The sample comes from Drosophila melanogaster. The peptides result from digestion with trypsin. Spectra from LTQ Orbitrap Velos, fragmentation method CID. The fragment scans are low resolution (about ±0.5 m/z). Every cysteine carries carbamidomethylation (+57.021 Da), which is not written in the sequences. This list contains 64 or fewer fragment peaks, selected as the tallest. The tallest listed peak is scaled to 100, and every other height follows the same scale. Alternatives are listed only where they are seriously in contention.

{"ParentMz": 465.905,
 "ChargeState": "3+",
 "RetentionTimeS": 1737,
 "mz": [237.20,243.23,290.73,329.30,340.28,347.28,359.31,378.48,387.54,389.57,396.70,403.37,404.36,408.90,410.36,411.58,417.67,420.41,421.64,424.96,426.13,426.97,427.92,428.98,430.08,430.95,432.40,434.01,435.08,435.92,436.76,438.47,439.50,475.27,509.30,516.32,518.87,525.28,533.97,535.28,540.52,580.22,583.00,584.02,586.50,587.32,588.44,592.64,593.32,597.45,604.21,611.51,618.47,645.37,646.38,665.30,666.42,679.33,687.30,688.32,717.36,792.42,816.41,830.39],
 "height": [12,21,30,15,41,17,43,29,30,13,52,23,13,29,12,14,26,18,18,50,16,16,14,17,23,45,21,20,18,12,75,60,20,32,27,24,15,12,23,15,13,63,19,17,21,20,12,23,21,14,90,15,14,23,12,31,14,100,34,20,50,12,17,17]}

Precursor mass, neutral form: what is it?
Using (m/z − 1.00728) × 3, the mass is 1394.693 Da.

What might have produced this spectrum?
HTGNVAVLEQDGR (prob. 0.99)

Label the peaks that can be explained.
- b6++, 290.73
- b7++, 340.28
- y3, 347.28
- y6++, 359.31
- b8++, 396.70
- y7++, 408.90
- y4, 475.27
- b5, 509.30
- b10++, 525.28
- b6, 580.22
- b11++, 583.00
- y5, 604.21
- b12++, 611.51
- b7, 679.33
- y6, 717.36
- b8, 792.42
- y7, 816.41

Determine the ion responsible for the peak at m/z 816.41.
At m/z 816.41 the ion is y7, which denotes the last 7 residues (VLEQDGR), charge 1+.

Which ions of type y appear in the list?
y3, y4, y5, y6 and y7.

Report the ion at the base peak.
m/z 679.33: b7, the first 7 residues (HTGNVAV), charge 1+.

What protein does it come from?
GH17661p (Targ2, Q961L8), residues 211 to 223 (shared; other genes: 1).